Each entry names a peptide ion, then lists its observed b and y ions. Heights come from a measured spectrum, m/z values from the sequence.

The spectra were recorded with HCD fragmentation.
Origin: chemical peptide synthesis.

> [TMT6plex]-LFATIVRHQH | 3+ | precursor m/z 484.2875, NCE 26
(156.077,100) = y1
(648.393,94) = b9 2+
(584.364,37) = b8 2+
(515.834,24) = b7 2+
(662.407,21) = b4
(676.364,19) = y5
(561.360,17) = b3
(577.295,9) = y4
(284.135,8) = y2
(490.323,8) = b2
(338.686,6) = y5 2+
(343.254,6) = b1
(775.492,6) = b5
(789.448,5) = y6
(421.194,4) = y3
(445.751,4) = y7 2+
(395.228,3) = y6 2+
(874.560,2) = b6
(554.804,1) = y9 2+

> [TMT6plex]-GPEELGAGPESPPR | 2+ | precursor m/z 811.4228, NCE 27
(812.435,100) = b6
(456.257,7) = y4
(287.192,3) = b1
(369.224,3) = y3
(513.287,2) = b3
(642.330,2) = b4
(755.414,2) = b5
(867.432,2) = y9
(1166.589,2) = b10
(739.373,1) = y7
(883.472,1) = b7
(980.516,1) = y10
(1253.621,1) = b11

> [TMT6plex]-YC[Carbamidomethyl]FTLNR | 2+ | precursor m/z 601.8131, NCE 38
(175.119,100) = y1
(801.380,70) = b4
(553.264,53) = b2
(700.333,45) = b3
(393.234,38) = b1
(810.393,38) = y6
(1028.507,23) = b6
(914.464,21) = b5
(650.362,18) = y5
(503.294,12) = y4
(402.246,10) = y3
(289.162,7) = y2

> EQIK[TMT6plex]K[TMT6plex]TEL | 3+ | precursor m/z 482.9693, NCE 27
(538.858,100) = y5 2+
(595.400,85) = y6 2+
(543.358,56) = b5 2+
(719.450,36) = y4
(593.882,27) = b6 2+
(258.108,23) = b2
(132.102,22) = y1
(362.192,20) = y3
(658.403,13) = b7 2+
(659.429,10) = y7 2+
(261.145,6) = y2

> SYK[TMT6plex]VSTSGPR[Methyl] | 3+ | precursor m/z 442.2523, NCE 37
(608.361,100) = b3
(618.321,94) = y6
(531.289,54) = y5
(430.241,45) = y4
(537.827,32) = y8 2+
(251.103,19) = b2
(189.135,18) = y1
(717.389,18) = y7
(304.684,15) = b3 2+
(343.209,15) = y3
(172.108,9) = y3 2+
(286.187,5) = y2
(707.429,5) = b4

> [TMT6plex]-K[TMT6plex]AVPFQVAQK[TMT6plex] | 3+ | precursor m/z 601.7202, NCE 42
(379.270,100) = b3 2+
(329.736,96) = b2 2+
(376.276,75) = y1
(575.371,67) = y3
(658.465,41) = b2
(501.331,39) = b5 2+
(504.334,39) = y2
(565.360,36) = b6 2+
(757.534,35) = b3
(587.428,32) = b1
(294.218,31) = b1 2+
(674.440,31) = y4
(1046.620,19) = y7
(802.498,10) = y5
(427.797,9) = b4 2+
(949.567,9) = y6
(1001.655,7) = b5
(1129.713,5) = b6
(614.895,4) = b7 2+
(650.413,3) = b8 2+

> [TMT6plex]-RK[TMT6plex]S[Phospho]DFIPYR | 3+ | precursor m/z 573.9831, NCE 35
(175.119,100) = y1
(695.388,100) = y5
(513.281,52) = b4 2+
(435.235,41) = y3
(643.357,26) = b6 2+
(810.414,21) = y6
(548.319,20) = y4
(372.268,18) = b2 2+
(586.815,13) = b5 2+
(773.415,13) = b8 2+
(386.271,9) = b1

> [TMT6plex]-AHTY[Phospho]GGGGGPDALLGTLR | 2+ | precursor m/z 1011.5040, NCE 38
(743.477,100) = y7
(301.207,63) = b1
(438.266,53) = b2
(640.269,51) = b11 2+
(175.119,35) = y1
(1240.664,25) = y14
(675.787,24) = b12 2+
(446.272,19) = y4
(539.314,19) = b3
(1279.531,17) = b11
(559.356,16) = y5
(1483.694,12) = y15
(1584.742,11) = y16
(861.404,10) = y17 2+
(1012.579,10) = y10
(1067.451,10) = b9
(288.203,9) = y2
(534.229,8) = b9 2+
(672.440,8) = y6
(896.386,8) = b6
(955.557,8) = y9
(1069.600,8) = y11
(1183.643,8) = y13
(1350.568,8) = b12
(389.251,7) = y3
(1126.621,7) = y12
(782.344,6) = b4
(1010.429,6) = b8
(732.330,5) = b13 2+
(1721.801,5) = y17

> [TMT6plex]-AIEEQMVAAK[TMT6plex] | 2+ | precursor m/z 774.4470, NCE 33
(518.350,100) = y3
(301.207,88) = b1
(931.476,86) = b6
(1030.544,81) = b7
(800.435,77) = b5
(376.276,74) = y1
(543.334,69) = b3
(447.313,66) = y2
(414.291,61) = b2
(672.377,58) = b4
(617.418,57) = y4
(1101.581,56) = b8
(1134.603,52) = y8
(748.459,48) = y5
(1005.560,46) = y7
(876.517,39) = y6
(1247.687,37) = y9
(1172.618,34) = b9

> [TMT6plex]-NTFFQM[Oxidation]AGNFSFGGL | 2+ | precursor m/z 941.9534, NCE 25
(867.456,100) = b5
(739.398,78) = b4
(1014.492,75) = b6
(592.329,58) = b3
(1403.661,58) = b10
(1256.593,56) = b9
(393.213,47) = y4
(1085.529,44) = b7
(480.245,36) = y5
(1142.550,36) = b8
(246.145,33) = y3
(1490.694,31) = b11
(627.314,28) = y6
(189.123,22) = y2
(132.102,14) = y1